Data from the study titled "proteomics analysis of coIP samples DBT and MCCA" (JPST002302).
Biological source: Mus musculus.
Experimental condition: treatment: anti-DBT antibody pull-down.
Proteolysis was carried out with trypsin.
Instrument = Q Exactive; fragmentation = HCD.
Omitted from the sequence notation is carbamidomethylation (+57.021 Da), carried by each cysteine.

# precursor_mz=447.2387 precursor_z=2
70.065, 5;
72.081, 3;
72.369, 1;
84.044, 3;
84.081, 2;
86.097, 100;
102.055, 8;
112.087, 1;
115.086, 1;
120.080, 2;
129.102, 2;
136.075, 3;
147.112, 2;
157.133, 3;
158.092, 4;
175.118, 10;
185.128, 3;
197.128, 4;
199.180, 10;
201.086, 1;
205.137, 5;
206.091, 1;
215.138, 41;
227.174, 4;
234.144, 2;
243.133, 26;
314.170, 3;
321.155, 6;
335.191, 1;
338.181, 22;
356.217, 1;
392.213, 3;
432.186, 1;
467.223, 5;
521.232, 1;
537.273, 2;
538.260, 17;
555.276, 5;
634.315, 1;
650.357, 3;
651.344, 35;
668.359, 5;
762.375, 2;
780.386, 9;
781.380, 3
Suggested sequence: LELAQ[Deamidated]YR
Confidence: confident, 99%
Modifications: deamidation on Q5
Elemental formula: C40H64N10O13
Theoretical neutral mass: 892.4654 Da
Matched intensity: 83%
Bond coverage: 6 of 6
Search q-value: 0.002
Measured neutral mass: 892.463 Da
Peak annotations: 175.118 is y1 | 338.181 is y2 | 467.223 is y3 | 538.260 is y4 | 651.344 is y5 | 780.386 is y6 | 243.133 is b2 | 356.217 is b3 | 158.092 is y1-NH3 | 321.155 is y2-NH3 | 521.232 is y4-NH3 | 634.315 is y5-NH3 | 762.375 is y6-H2O | 215.138 is a2 | 157.133 is internal-LA-CO | 185.128 is internal-LA | 201.086 is internal-AQ[Deamidated] | 314.170 is internal-ELA | 84.044 is imm. E-H2O | 86.097 is imm. L/I | 102.055 is imm. E | 112.087 is imm. R-NH3 | 136.075 is imm. Y